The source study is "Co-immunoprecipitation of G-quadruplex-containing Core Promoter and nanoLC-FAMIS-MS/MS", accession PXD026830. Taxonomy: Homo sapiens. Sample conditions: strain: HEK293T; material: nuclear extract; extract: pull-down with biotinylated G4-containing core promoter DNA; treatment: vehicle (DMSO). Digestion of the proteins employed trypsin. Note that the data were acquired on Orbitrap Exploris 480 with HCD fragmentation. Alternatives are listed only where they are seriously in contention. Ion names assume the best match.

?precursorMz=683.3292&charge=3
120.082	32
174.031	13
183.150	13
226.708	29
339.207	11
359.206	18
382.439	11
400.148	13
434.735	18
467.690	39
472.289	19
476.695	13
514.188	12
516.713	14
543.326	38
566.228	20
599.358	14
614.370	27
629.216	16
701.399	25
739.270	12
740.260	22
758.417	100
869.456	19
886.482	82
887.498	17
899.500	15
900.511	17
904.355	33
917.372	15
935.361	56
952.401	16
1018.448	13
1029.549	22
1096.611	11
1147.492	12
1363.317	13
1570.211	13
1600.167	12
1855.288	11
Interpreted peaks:
758.42 y8
886.48 y9
935.36 b9-NH3
467.69 b9-H2O++
543.33 y5
614.37 y6
701.40 y7
566.23 int PHESD
869.46 y9-NH3
472.29 y4
434.74 y9-H2O++
359.21 y3
952.40 b9
516.71 b10-NH3++
476.70 b9++
1096.61 y11
339.21 int PLQ
Assignment: QGSNPHESDPLQGSAALSPR
Chance of being right: 0.90
Alternative assignments: none
Modifications: none
Formula: C84H134N28O32
Mass error: -3.0 ppm
Matched intensity: 58%
Protein match: Homeobox protein DLX-6 (DLX6, P56179)
Location: 110-129
Species: Homo sapiens
Observed mass: 2046.966 Da